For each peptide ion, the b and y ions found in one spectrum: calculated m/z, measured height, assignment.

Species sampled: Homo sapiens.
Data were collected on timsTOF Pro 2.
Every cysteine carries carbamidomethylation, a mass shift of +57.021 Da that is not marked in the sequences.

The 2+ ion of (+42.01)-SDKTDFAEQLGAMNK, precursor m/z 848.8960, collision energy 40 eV
373.17 -- 64 "b3"
474.22 -- 77 "b4"
761.40 -- 70 "y7"
1177.54 -- 67 "b10"
1305.60 -- 100 "b12"
1324.62 -- 13 "y12"

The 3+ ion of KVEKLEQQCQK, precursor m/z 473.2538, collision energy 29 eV
357.21 -- 61 "b3"
435.20 -- 41 "y3"
485.31 -- 42 "b4"
531.27 -- 63 "y8^2"
563.26 -- 30 "y4"
598.39 -- 100 "b5"
645.33 -- 66 "y10^2"
691.32 -- 64 "y5"
820.36 -- 13 "y6"
855.49 -- 80 "b7"
933.45 -- 29 "y7"

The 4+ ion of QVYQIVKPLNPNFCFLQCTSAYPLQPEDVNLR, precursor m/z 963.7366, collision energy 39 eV
391.20 -- 47 "b3"
402.25 -- 60 "y3"
501.31 -- 9 "y4"
519.26 -- 22 "b4"
590.82 -- 41 "y10^2"
592.35 -- 33 "b10^2"
616.34 -- 21 "y5"
632.34 -- 21 "b5"
672.35 -- 9 "y11^2"
731.41 -- 44 "b6"
842.44 -- 9 "y7"
859.50 -- 55 "b7"
924.98 -- 22 "b15^2"
956.56 -- 9 "b8"
970.50 -- 9 "y8"
981.52 -- 18 "b16^2"
1045.55 -- 9 "b17^2"
1069.64 -- 18 "b9"
1083.58 -- 25 "y9"
1125.56 -- 100 "b18^2"
1176.09 -- 42 "b19^2"
1180.63 -- 20 "y10"
1183.68 -- 48 "b10"
1343.70 -- 38 "y11"
1414.73 -- 47 "y12"
1441.72 -- 9 "b24^2"

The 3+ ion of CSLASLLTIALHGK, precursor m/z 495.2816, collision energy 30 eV
341.19 -- 46 "y3"
361.15 -- 76 "b3"
432.19 -- 61 "b4"
454.28 -- 57 "y4"
525.31 -- 61 "y5"
638.40 -- 83 "y6"
739.45 -- 100 "y7"
852.53 -- 46 "y8"

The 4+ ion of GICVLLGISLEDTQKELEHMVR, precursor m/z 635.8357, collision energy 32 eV
331.14 -- 48 "b3"
430.21 -- 39 "b4"
542.29 -- 26 "y4"
543.30 -- 42 "b5"
585.31 -- 96 "y9^2"
635.83 -- 47 "y10^2"
656.38 -- 52 "b6"
671.33 -- 53 "y5"
693.35 -- 69 "y11^2"
857.93 -- 100 "y14^2"
913.46 -- 75 "y7"
942.98 -- 27 "y16^2"
999.52 -- 39 "y17^2"
1000.02 -- 48 "b18^2"
1041.55 -- 34 "y8"
1169.61 -- 13 "y9"
1270.66 -- 27 "y10"

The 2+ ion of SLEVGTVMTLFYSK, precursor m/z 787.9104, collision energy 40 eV
201.12 -- 60 "b2"
330.17 -- 53 "b3"
397.21 -- 68 "y3"
429.23 -- 70 "b4"
486.26 -- 78 "b5"
544.28 -- 28 "y4"
587.30 -- 100 "b6"
657.36 -- 72 "y5"
758.41 -- 27 "y6"
889.45 -- 63 "y7"
988.52 -- 41 "y8"
1089.56 -- 31 "y9"
1146.59 -- 77 "y10"
1245.65 -- 26 "y11"
1374.70 -- 46 "y12"

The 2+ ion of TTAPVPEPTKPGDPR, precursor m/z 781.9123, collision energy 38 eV
272.17 -- 100 "y2"
371.19 -- 49 "b4"
470.26 -- 28 "b5"
541.27 -- 68 "y5"
696.36 -- 39 "b7"
1093.56 -- 14 "y10"
1176.63 -- 15 "b12"
1289.68 -- 36 "y12"
1291.65 -- 27 "b13"

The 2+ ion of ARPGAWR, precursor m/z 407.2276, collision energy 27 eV
361.20 -- 28 "y2"
432.24 -- 24 "y3"
453.26 -- 56 "b5"
489.26 -- 15 "y4"
586.31 -- 100 "y5"
639.34 -- 5 "b6"

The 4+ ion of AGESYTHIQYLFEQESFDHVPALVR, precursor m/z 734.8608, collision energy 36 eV
458.31 -- 54 "y4"
494.23 -- 69 "b9^2"
555.36 -- 88 "y5"
570.81 -- 100 "y10^2"
632.30 -- 40 "b11^2"
635.33 -- 20 "y11^2"
699.36 -- 82 "y12^2"
763.88 -- 18 "y13^2"
791.49 -- 34 "y7"
837.42 -- 55 "y14^2"
906.52 -- 86 "y8"
1053.58 -- 54 "y9"
1140.62 -- 72 "y10"
1269.66 -- 34 "y11"
1275.58 -- 68 "b22^2"
1526.76 -- 62 "y13"

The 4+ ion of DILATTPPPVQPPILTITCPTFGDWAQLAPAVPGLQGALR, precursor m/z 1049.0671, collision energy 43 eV
342.20 -- 42 "b3"
406.24 -- 14 "y8^2"
413.24 -- 8 "b4"
416.26 -- 9 "y4"
514.29 -- 31 "b5"
539.82 -- 100 "y11^2"
544.32 -- 17 "y5"
615.33 -- 38 "b6"
811.48 -- 77 "y8"
906.49 -- 6 "b9"
910.55 -- 43 "y9"
1034.55 -- 13 "y20^2"
1078.64 -- 27 "y11"
1083.08 -- 20 "y21^2"
1133.62 -- 35 "b11"
1149.67 -- 16 "y12"
1262.76 -- 14 "y13"
1390.82 -- 15 "y14"
1647.93 -- 7 "y16"

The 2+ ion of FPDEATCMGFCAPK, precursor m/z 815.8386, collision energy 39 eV
244.17 -- 66 "y2"
360.16 -- 41 "b3"
475.23 -- 44 "y4"
489.20 -- 83 "b4"
679.32 -- 87 "y6"
810.36 -- 63 "y7"
952.35 -- 50 "b8"
970.39 -- 99 "y8"
1071.44 -- 100 "y9"
1271.52 -- 83 "y11"
1386.55 -- 37 "y12"
1387.51 -- 90 "b12"
1483.60 -- 30 "y13"